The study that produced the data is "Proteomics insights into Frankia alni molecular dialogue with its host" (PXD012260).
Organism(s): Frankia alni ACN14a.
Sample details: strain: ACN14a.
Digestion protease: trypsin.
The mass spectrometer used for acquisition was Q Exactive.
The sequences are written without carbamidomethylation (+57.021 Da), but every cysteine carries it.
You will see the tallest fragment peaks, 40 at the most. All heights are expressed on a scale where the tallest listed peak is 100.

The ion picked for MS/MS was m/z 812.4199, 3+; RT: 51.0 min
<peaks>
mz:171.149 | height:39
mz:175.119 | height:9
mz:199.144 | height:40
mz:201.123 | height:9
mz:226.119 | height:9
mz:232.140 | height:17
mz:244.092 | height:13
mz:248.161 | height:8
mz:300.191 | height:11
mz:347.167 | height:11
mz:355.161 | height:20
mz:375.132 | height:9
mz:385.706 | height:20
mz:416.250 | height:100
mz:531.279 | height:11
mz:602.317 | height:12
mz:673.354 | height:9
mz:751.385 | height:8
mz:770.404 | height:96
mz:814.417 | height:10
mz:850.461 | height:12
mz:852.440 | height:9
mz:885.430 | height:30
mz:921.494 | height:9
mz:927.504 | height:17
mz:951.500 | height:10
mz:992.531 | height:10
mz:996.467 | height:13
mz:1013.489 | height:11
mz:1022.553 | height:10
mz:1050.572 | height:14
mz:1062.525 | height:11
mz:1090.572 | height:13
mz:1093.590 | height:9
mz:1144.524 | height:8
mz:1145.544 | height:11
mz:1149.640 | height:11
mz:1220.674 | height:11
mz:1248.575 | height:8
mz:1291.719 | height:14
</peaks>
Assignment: VVTPQIHQFVAAMQDPAADPATK (99%)
PTMs: none
Matched intensity: 75%
Bond coverage: 14 of 22
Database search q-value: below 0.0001
Species: Frankia alni
Measured neutral mass: 2434.238 Da
Order taken from the database: P4-F9, P20-A21, T22-K23
Fragment ions:
  171.149 a2
  199.144 b2
  201.123 internal VT
  226.119 internal PQ
  244.092 internal QD
  248.161 y2
  300.191 b3
  355.161 internal DPAA
  375.132 internal MQD
  385.706 y8^2
  416.250 y4
  531.279 y5
  602.317 y6
  673.354 y7
  751.385 internal PQIHQF
  770.404 y8
  885.430 y9
  996.467 y10-17
  1013.489 y10
  1050.572 b9
  1144.524 y11
  1149.640 b10
  1220.674 b11
  1291.719 b12